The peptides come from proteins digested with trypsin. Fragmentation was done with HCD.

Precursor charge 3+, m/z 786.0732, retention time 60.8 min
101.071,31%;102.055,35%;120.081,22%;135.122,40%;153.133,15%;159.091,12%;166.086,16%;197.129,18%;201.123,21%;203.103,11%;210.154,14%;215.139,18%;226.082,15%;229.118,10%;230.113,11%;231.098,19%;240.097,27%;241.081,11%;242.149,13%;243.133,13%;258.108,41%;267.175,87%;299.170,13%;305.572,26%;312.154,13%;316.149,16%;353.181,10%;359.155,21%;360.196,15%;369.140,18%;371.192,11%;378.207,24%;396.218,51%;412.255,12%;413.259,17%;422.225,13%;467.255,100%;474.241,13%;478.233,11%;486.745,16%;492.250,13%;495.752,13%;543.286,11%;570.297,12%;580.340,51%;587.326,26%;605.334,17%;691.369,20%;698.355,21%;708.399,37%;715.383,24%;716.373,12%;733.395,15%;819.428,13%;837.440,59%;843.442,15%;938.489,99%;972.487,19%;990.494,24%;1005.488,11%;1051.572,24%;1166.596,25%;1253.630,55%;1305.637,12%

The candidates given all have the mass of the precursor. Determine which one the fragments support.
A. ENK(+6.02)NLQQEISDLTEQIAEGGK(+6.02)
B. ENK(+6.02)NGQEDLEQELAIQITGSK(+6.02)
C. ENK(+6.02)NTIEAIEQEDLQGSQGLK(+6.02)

ENK(+6.02)NLQQEISDLTEQIAEGGK(+6.02), candidate A.

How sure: secure
Fragment ions:
m/z 101.07: Q immonium
m/z 102.06: a1
m/z 135.12: y1-H2O
m/z 153.13: y1
m/z 197.13: int. LT-H2O
m/z 201.12: int. IS
m/z 203.10: int. TE-CO
m/z 210.15: y2
m/z 215.14: int. LT
m/z 226.08: b2-H2O
m/z 229.12: int. DL
m/z 230.11: int. QE-CO
m/z 231.10: int. TE
m/z 240.10: int. QE-H2O
m/z 242.15: int. LQ
m/z 243.13: int. EI
m/z 258.11: int. QE
m/z 267.18: y3
m/z 316.15: int. ISD
m/z 353.18: int. QEI-H2O
m/z 359.16: int. TEQ
m/z 360.20: b3-H2O
m/z 371.19: int. QEI
m/z 378.21: b3
m/z 396.22: y4
m/z 422.23: b7-H2O²⁺
m/z 467.26: y5
m/z 474.24: b4-H2O
m/z 486.75: b8-H2O²⁺
m/z 492.25: b4
m/z 495.75: b8²⁺
m/z 543.29: b9-H2O²⁺
m/z 580.34: y6
m/z 587.33: b5-H2O
m/z 605.33: b5
m/z 691.37: y7-NH3
m/z 708.40: y7
m/z 715.38: b6-H2O
m/z 716.37: b6-NH3
m/z 733.40: b6
m/z 819.43: y8-H2O
m/z 837.44: y8
m/z 843.44: b7-H2O
m/z 938.49: y9
m/z 972.49: b8-H2O
m/z 990.49: b8
m/z 1051.57: y10
m/z 1166.60: y11
m/z 1253.63: y12
m/z 1305.64: b11